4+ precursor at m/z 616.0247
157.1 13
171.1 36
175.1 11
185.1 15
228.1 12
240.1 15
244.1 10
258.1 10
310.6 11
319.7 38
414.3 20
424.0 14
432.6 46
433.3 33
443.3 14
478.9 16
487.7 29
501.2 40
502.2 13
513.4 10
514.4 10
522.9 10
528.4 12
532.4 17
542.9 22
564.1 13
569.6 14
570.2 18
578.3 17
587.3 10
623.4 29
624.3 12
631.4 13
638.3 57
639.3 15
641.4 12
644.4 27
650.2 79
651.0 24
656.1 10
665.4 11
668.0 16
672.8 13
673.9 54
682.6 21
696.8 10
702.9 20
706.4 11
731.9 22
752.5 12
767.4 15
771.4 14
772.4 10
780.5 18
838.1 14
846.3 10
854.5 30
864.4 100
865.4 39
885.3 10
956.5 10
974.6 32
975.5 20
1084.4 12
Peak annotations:
b2 171.1
y1 185.1
b3-H2O 240.1
b3 258.1
y6(2+) 319.7
y4 414.3
y8(2+) 432.6
y5 501.2
y5 13C 502.2
y10(2+) 532.4
y15(3+) or b8-NH3 570.2
b8 587.3
y6 638.3
y6 13C 639.3
y7 767.4
y15(2+) 854.5
y8 864.4
y8 13C 865.4
y19-H3PO4(2+) 974.6
Peptide candidates:
1. GLSSAGGGS[Phospho]PHR[Label:13C(6)15N(4)]EDAQPEHSASAR[Label:13C(6)15N(4)] - probable, 90%
2. GLSS[Phospho]AGGGSPHR[Label:13C(6)15N(4)]EDAQPEHSASAR[Label:13C(6)15N(4)] - unlikely, 5%
Modified residues: phosphorylation on S9, a heavy SILAC label on R12 and a heavy SILAC label on R24; Monoisotopic mass: 2460.0682 Da; Mass error: +0.6 ppm; Matched intensity: 42%; Taxon: Homo sapiens; Observed mass: 2460.070 Da; Stretches of unproven order: G1-L2, S4-G8, P10-D14, A15-Q16, A21-A23

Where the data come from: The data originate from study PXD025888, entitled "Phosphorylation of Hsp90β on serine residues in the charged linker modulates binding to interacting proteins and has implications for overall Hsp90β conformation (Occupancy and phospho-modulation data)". Organism(s): Homo sapiens. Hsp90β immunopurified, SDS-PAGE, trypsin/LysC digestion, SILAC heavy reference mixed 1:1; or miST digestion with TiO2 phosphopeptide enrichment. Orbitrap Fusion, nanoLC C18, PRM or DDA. What were the spectra measured on? Orbitrap Fusion. Low-resolution MS/MS; allow 0.5 m/z on fragment masses.